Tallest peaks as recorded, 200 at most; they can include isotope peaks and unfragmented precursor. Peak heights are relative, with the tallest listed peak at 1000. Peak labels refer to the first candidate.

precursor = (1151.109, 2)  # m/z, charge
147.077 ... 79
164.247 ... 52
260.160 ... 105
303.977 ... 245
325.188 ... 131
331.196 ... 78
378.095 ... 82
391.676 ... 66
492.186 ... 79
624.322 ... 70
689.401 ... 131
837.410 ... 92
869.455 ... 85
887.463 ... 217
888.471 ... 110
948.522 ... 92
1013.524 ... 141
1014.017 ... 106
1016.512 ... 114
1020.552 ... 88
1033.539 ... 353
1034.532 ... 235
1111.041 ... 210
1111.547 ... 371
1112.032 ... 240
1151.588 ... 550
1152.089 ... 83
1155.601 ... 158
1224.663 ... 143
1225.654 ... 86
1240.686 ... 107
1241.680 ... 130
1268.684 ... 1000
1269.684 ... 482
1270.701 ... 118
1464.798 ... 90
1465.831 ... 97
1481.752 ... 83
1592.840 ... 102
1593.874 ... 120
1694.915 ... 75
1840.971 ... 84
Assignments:
147.08 y1 +Q
260.16 y2 +L
837.41 y7
1033.54 y9 +PV
1155.60 b10
1268.68 b11 +I
1464.80 b13 +PV
1592.84 b14 +Q
1840.97 b16 +TF
1016.51 y9-NH3
1240.69 a11
325.19 internal PVQ
1241.68 a11 isotope
1269.68 b11 isotope
Suggested sequence: LLEGEENRITIPVQTFSNLQ
Probability: 90%
Mods: none
Molecular formula: C101H165N27O34
Matched intensity: 43%
Cleavages seen: 7 of 19
Protein match: Glial fibrillary acidic protein (GFAP, Q28115)
Position in protein: 365-384
Neutral mass: 2300.203 Da
Termini: one end was not made by the enzyme
Residues whose order the peaks leave open: L1-T10, P12-V13, T15-F16, S17-N18

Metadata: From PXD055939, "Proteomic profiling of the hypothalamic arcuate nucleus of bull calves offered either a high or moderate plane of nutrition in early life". The sample was sourced from Bos taurus. Proteins were subjected to digestion with trypsin. Fragment spectra were generated by HCD and measured on Q Exactive HF.